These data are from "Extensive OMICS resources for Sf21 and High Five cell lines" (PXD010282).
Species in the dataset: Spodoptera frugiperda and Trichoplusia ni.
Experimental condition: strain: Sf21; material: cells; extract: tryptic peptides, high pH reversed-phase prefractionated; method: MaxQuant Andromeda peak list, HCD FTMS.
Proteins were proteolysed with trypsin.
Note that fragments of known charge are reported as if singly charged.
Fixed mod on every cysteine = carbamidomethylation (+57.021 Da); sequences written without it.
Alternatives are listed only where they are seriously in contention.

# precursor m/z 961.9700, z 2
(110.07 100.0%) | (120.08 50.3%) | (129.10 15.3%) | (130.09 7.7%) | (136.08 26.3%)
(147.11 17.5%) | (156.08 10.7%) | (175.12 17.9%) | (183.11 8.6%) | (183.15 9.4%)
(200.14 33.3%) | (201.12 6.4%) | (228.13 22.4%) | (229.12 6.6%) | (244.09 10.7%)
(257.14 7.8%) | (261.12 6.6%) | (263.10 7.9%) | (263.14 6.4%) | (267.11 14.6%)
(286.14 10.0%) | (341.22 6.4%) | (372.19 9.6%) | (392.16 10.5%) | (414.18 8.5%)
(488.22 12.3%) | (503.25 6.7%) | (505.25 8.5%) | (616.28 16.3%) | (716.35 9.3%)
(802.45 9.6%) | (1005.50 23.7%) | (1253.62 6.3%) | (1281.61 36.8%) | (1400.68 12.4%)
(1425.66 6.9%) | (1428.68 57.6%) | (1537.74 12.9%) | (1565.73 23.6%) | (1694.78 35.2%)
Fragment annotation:
110.07	imm(H)
120.08	imm(F)
136.08	imm(Y)
201.12	int. VE-CO
229.12	int. VE
263.10	int. DF
267.11	int. HE
414.18	int. EFH
503.25	b8^2
1005.50	b8
1253.62	a10
1281.61	b10
1400.68	a11
1428.68	b11
1537.74	a12
1565.73	b12
1694.78	b13
Top candidate: RVEQLYTDFEFHELP, 90%
Modified residues: none; Theoretical neutral mass: 1921.9210 Da; Error: +2.3 ppm; Share of listed intensity explained: 61%; Bond coverage: 5 of 14; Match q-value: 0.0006; Order not fixed by the main ion series: R1-D8, F9-E10, L14-P15